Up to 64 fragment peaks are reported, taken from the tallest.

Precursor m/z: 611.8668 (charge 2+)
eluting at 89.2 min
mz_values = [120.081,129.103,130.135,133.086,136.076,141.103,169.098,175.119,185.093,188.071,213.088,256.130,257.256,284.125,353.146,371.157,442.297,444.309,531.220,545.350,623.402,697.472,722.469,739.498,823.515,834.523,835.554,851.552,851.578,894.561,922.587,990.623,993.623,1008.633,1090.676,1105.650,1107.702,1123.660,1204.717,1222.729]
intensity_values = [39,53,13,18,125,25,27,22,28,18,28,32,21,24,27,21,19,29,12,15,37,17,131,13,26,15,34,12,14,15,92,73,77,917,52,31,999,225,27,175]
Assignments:
| m/z | ion |
|---|---|
| 739.50 | y6+ |
| 1107.70 | y10+ |
| 213.09 | b2+ +DP |
| 284.13 | b3+ +A |
| 371.16 | b4+ +S |
| 1105.65 | b10+ |
| 722.47 | y6-NH3+ |
| 835.55 | y7-NH3+ |
| 922.59 | y8-NH3+ |
| 993.62 | y9-NH3+ |
| 1090.68 | y10-NH3+ |
| 545.35 | y10-H2O++ |
| 353.15 | b4-H2O+ |
| 185.09 | a2+ |
| 256.13 | a3+ |
| 1222.73 | p+ |
| 141.10 | int. PA-CO |
| 169.10 | int. PA |
Putative IDs: {"DPASLPRVLRV": 0.99}
Theoretical neutral mass: 1221.7194 Da
Mass error: -0.3 ppm
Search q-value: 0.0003
Protein: Protein THEMIS2 (THEMIS2, Q5TEJ8)
Position in protein: 14-24
Measured neutral mass: 1221.719 Da
Order not shown by the fragments: P6-R10

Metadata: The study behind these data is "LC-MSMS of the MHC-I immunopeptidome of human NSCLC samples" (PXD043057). This sample is of Homo sapiens origin. Conditions of this sample: material: lung tumor tissue; clinical group: non-small cell lung carcinoma; extract: MHC class I immunoprecipitation (W6/32), eluted peptides. The peptides were not produced by a protease digestion step. Data acquired on orbitrap.